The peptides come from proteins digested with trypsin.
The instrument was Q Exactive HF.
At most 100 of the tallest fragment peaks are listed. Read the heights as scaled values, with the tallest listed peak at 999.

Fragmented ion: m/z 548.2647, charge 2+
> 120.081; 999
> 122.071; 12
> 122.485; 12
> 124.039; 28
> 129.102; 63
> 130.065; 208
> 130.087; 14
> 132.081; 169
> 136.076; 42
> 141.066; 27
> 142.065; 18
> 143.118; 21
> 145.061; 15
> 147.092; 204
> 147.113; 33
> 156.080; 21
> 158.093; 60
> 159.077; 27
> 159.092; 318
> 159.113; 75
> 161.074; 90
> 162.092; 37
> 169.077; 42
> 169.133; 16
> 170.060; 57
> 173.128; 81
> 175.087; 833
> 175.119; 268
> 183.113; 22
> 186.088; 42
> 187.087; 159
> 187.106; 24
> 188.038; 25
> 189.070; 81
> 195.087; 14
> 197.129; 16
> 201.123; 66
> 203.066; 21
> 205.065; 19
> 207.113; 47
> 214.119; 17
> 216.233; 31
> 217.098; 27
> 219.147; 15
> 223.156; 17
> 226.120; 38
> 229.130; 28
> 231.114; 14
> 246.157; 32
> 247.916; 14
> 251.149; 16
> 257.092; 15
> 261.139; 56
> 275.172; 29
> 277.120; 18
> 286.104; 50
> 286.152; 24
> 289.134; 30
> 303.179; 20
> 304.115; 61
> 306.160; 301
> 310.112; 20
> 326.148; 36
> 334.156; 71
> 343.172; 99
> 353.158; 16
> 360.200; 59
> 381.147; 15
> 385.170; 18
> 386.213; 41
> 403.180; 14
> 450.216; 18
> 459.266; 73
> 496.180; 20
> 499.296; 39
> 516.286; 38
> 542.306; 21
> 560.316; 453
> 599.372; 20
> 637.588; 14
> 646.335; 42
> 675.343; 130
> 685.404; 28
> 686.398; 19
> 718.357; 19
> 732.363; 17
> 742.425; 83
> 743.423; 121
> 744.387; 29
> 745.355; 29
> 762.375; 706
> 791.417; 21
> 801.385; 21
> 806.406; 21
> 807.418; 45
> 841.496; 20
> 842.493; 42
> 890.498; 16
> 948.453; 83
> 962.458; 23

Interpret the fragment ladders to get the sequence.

The precursor ion at m/z 548.2647 carries charge 2+, so its neutral mass is 1094.515 Da.

Reading from the C-terminal end, the y series starts at water plus a proton (19.018):
y1 175.119: +156.101 = R
y2 246.157: +71.038 = A
y3 360.200: +114.043 = N
y4 459.266: +99.066 = V
y5 560.316: +101.050 = T
y6 675.343: +115.027 = D
y7 762.375: +87.032 = S
y8 948.453: +186.078 = W
MH+ exceeds the last y ion by 147.07, corresponding to F

The peptide matched here is FWSDTVNAR; its mass is calculated as 1094.515 Da.

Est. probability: 99%
Annotation:
120.081	imm F
158.093	y1-NH3
159.092	imm W
173.128	TV-CO internal
175.119	y1
183.113	TV-H2O internal
186.088	NA internal
201.123	TV internal
203.066	SD internal
214.119	VN internal
229.130	y2-NH3
246.157	y2
286.104	SDT-H2O internal
304.115	SDT internal
306.160	a2
334.156	b2
343.172	y3-NH3
360.200	y3
403.180	b3-H2O
459.266	y4
542.306	y5-H2O
560.316	y5
675.343	y6
745.355	y7-NH3
762.375	y7
948.453	y8